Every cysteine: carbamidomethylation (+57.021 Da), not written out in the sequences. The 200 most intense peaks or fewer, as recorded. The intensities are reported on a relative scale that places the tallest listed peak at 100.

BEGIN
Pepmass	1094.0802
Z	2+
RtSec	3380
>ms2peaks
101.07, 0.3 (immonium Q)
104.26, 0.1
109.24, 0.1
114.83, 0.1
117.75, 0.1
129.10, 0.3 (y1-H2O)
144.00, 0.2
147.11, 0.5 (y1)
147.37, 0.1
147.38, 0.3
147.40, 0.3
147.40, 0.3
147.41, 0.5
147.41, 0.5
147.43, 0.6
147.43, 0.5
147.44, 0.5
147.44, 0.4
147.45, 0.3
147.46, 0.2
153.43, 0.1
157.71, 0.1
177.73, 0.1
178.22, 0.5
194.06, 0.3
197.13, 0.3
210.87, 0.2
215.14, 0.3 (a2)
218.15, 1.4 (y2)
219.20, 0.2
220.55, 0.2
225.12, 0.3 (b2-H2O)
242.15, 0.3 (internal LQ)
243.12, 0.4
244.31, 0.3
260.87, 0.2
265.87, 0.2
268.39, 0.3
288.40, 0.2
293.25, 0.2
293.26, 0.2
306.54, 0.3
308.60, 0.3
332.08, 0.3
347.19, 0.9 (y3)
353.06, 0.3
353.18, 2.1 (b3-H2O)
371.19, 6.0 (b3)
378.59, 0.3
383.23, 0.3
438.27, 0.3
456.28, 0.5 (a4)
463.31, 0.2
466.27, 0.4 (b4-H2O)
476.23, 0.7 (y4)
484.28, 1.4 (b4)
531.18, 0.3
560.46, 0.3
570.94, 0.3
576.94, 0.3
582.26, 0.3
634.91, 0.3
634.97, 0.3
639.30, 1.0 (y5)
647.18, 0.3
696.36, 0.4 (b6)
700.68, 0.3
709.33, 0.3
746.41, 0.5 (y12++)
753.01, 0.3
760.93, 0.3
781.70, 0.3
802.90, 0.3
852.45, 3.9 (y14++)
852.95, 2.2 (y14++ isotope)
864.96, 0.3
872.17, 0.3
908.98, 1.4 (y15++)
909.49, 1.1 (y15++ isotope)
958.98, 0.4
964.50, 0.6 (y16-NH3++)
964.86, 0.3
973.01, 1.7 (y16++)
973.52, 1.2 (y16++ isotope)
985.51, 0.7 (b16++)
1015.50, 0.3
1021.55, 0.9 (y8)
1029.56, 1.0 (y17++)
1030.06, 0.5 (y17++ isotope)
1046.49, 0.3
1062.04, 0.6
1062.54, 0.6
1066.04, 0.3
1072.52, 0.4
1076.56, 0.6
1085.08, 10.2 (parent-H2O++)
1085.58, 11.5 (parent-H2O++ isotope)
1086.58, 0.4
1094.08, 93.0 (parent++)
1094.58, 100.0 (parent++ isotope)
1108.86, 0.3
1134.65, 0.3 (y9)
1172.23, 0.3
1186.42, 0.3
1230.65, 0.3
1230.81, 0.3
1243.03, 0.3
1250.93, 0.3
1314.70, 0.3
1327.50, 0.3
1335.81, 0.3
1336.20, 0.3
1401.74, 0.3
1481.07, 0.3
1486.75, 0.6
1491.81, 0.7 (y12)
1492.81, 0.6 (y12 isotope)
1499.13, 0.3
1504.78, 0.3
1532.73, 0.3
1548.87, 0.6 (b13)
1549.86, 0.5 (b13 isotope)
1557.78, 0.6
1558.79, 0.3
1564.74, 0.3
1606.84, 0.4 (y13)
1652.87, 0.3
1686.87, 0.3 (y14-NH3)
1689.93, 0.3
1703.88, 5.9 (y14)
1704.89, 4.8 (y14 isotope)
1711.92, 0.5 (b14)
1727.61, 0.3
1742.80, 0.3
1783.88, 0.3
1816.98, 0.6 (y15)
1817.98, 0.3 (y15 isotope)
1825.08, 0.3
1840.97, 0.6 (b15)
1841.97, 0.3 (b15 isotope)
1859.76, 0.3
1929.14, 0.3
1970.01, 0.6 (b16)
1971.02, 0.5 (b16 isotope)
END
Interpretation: ELQIPDEEVLRLLYEEAK
Reliability: 0.99
Mods: none; Theoretical neutral mass: 2186.1471 Da; Precursor error: -0.6 ppm; Intensity explained: 90%; Residues the ladder does not order: E7-V9, R11-L13

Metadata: Sample details: run type: standard. The spectra were recorded with HCD fragmentation. Sample: chemically synthesised peptides.